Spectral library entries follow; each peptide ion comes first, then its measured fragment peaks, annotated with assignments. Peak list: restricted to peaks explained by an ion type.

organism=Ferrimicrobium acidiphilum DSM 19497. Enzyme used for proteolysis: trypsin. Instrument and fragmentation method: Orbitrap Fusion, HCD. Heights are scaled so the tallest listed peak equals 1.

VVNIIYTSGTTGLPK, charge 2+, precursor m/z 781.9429
'199.144': 0.11 (b2)
'200.140': 0.12 (int. NI-CO)
'228.133': 0.13 (int. NI)
'244.166': 0.24 (y2)
'313.188': 0.64 (b3)
'341.219': 0.16 (int. NII)
'426.275': 0.24 (b4)
'440.285': 0.11 (int. VNII)
'760.418': 0.17 (y8)
'861.471': 0.38 (y9)
'1024.536': 1.00 (y10)
'1137.616': 0.64 (y11)
'1364.737': 0.13 (y13)
Posterior probability: 99%